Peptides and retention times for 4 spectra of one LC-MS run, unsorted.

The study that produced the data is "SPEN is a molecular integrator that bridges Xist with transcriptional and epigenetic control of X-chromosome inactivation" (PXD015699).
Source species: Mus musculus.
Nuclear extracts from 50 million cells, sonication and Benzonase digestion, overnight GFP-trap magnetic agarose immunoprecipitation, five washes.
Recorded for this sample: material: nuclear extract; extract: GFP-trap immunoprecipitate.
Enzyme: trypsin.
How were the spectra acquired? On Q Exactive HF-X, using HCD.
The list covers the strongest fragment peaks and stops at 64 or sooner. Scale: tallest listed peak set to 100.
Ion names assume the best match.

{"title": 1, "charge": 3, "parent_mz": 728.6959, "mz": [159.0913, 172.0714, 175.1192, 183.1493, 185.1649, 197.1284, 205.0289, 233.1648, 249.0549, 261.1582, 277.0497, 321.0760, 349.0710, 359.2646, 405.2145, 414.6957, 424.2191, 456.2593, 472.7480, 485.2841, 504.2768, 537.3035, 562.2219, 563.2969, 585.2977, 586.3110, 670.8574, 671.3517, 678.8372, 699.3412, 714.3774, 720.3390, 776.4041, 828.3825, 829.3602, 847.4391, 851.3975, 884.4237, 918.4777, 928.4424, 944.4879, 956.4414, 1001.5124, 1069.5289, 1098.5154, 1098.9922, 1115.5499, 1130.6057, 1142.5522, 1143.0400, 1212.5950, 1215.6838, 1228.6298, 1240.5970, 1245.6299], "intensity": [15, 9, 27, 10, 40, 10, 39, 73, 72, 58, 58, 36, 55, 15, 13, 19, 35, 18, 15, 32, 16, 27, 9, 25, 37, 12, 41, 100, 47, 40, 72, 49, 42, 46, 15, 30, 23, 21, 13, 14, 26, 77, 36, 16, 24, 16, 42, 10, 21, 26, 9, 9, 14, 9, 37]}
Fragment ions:
261.1582 y2+
414.6957 b7++
424.2191 y3+
456.2593 b4+
472.7480 y7++
537.3035 y4+
585.2977 b5+
671.3517 a6+
699.3412 b6+
828.3825 b7+
847.4391 y6+
928.4424 a8+
944.4879 y7+
956.4414 b8+
1001.5124 y8+
1069.5289 b9+
1098.5154 y9-NH3+
1115.5499 y9+
1212.5950 a11+
1228.6298 y10+
1240.5970 b11+
Possible sequences:
1. GREIENEQINGPFYLYNK (99%)
tR = 57.1 min

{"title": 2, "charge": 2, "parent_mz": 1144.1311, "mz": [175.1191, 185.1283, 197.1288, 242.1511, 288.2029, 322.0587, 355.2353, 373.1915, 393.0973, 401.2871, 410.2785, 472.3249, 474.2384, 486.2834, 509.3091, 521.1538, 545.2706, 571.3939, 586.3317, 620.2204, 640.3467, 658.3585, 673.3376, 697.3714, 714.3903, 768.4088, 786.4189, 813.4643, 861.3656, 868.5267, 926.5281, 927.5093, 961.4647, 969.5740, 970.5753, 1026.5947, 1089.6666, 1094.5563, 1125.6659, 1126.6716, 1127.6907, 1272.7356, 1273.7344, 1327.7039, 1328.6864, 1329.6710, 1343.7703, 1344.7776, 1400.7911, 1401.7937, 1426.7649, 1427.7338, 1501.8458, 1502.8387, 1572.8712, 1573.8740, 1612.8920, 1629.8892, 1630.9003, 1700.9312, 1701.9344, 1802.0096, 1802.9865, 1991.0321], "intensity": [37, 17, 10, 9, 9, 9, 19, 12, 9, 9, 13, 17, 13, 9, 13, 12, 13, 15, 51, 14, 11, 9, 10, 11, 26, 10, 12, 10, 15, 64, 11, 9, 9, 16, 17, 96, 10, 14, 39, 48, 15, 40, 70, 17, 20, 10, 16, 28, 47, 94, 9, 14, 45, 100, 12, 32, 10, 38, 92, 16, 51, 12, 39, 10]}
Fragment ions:
175.1191 y1+
185.1283 b2+
288.2029 y2+
355.2353 b4+
401.2871 y3+
472.3249 y4+
571.3939 y5+
640.3467 b7-H2O+
658.3585 b7+
697.3714 b8-H2O+
768.4088 b9-H2O+
786.4189 b9+
868.5267 y8+
969.5740 y9+
970.5753 y9+ 13C
1026.5947 y10+
1125.6659 y11+
1126.6716 y11+ 13C
1272.7356 y12+
1343.7703 y13+
1400.7911 y14+
1501.8458 y15+
1572.8712 y16+
1629.8892 y17+
1700.9312 y18+
Possible sequences:
1. ALIGMTAGATGAFVGTPAEVALIR (99%)
tR = 89.9 min

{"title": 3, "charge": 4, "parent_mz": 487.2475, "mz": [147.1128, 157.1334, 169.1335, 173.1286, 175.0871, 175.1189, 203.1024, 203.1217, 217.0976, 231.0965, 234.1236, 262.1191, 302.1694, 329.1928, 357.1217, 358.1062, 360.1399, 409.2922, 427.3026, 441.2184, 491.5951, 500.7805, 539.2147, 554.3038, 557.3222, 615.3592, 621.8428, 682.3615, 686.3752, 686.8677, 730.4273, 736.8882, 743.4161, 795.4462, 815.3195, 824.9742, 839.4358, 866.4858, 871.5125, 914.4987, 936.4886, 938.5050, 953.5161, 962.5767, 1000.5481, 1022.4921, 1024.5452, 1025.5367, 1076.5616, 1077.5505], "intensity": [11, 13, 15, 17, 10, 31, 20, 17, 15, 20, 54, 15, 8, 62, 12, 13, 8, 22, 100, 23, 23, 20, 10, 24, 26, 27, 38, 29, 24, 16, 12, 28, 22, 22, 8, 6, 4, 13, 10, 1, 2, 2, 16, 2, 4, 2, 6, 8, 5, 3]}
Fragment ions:
175.1189 y1+
329.1928 y3+
357.1217 b3-H2O+
358.1062 b3-NH3+
360.1399 internal-TEE
491.5951 y13+++
500.7805 y9++
557.3222 y10++
615.3592 y6+
621.8428 y11++
736.8882 y13++
743.4161 y7+
815.3195 b7-H2O+
871.5125 y8+
1000.5481 y9+
Possible sequences:
1. QDMVTEELEKQGTKPGR (99%)
Further peaks fit a co-eluting peptide: NFSSASALQIHER [z=3] - b2+ 262.1191, y3+ 441.2184, y4+ 554.3038, y5+ 682.3615, y6+ 795.4462, y7+ 866.4858, y8+ 953.5161
tR = 39.1 min

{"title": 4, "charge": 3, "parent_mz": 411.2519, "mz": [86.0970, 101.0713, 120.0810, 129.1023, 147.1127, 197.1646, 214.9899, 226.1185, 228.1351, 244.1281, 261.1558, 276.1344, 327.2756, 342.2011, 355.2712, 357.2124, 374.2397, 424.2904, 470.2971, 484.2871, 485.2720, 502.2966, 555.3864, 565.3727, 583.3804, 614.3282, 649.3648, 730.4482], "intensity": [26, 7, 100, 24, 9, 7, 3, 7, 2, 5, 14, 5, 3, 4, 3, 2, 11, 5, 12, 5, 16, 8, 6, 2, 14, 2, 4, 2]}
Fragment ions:
86.0970 Imm-L/I
101.0713 Imm-Q
120.0810 Imm-F
129.1023 y1-H2O+
147.1127 y1+
228.1351 internal-LN
244.1281 y2-NH3+
261.1558 y2+
276.1344 internal-FQ
327.2756 a3+
342.2011 internal-ILD
355.2712 b3+
357.2124 y3-NH3+
374.2397 y3+
470.2971 b4+
484.2871 y4-H2O+
485.2720 y4-NH3+
502.2966 y4+
555.3864 a5+
565.3727 b5-H2O+
583.3804 b5+
649.3648 y5+
730.4482 b6+
Possible sequences:
1. KILDLFQLNK (99%)
tR = 64.0 min